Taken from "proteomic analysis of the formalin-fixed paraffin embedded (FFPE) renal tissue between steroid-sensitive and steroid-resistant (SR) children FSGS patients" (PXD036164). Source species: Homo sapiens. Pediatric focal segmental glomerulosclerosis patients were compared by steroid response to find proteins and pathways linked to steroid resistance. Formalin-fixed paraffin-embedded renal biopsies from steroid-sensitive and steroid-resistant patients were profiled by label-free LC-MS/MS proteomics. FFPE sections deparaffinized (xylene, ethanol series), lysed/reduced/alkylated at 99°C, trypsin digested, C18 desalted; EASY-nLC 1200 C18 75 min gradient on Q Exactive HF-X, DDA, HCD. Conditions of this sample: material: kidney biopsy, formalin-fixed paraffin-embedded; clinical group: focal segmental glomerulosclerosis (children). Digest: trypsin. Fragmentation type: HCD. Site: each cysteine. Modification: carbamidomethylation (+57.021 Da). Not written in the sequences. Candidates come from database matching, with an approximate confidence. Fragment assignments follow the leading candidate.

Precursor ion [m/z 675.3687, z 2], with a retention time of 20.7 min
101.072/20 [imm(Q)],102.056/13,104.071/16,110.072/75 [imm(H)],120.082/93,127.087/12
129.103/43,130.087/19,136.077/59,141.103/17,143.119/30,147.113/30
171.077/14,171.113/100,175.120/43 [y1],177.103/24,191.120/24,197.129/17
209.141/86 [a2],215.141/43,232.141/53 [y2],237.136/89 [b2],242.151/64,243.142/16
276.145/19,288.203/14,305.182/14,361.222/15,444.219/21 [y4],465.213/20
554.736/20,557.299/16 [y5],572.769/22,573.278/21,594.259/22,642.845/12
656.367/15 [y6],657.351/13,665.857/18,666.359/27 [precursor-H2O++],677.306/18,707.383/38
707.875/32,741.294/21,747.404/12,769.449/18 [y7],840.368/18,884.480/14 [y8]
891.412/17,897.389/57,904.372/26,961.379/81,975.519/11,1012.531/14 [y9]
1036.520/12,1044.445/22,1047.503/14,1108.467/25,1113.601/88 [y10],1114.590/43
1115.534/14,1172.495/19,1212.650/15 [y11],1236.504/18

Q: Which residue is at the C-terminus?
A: Arginine (R)

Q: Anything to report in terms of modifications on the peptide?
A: The answer is no.

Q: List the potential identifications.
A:
1. HVTQDIVLPDGR [firm]
Likely interfering peptide: IGAFGYM[Oxidation]ECSAK, charge 2, m/z 675.30; its peaks: y1 147.113, b2 171.113, b3 242.151, y3 305.182, y4 465.213, y11 1236.504